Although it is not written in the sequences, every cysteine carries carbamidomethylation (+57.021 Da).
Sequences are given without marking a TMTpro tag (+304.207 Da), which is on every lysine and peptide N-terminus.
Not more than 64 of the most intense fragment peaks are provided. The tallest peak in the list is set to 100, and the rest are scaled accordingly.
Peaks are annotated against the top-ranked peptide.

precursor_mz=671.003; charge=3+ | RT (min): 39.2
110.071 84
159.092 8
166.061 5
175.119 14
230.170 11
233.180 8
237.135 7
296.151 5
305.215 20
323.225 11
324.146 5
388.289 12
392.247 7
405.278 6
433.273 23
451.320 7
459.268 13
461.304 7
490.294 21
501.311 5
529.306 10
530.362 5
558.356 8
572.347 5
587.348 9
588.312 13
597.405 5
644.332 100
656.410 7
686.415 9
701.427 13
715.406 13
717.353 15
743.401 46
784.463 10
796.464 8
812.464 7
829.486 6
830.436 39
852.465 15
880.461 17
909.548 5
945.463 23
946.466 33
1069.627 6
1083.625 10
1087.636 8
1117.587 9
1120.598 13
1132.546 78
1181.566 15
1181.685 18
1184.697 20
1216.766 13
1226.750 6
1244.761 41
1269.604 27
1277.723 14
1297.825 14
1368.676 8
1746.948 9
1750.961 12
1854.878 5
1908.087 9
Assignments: y1 at 175.12; y4 at 459.27; y5 at 588.31; y6 at 717.35; y7 at 830.44; y8 at 945.46; b1 at 392.25; b2 at 529.31; b3 at 644.33; b4 at 743.40; b5 at 880.46; b7 at 1181.57; a2 at 501.31; a4 at 715.41; a5 at 852.47; imm(H) at 110.07; imm(W) at 159.09; whole tag at 305.22
First choice: SHDVHWDIEEGVQR
Certainty: 99%
Theoretical neutral mass: 2009.9880 Da
From protein: GPI-anchor transamidase component PIGS (Pigs, Q5XI31)
Position in protein: 240-253
Organism: Rattus norvegicus
Precursor neutral mass: 2009.987 Da
Stretches of unproven order: G11-Q13

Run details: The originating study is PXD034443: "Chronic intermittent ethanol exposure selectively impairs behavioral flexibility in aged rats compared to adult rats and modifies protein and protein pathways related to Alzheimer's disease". Sampled organism(s): Rattus norvegicus. Sample details: material: hippocampus; time: aged (70 weeks old at start); tmt mix: ethanol gavage and water gavage rats; fraction: 10. Enzyme used for proteolysis: trypsin. Mass spectrometer used: Q Exactive HF.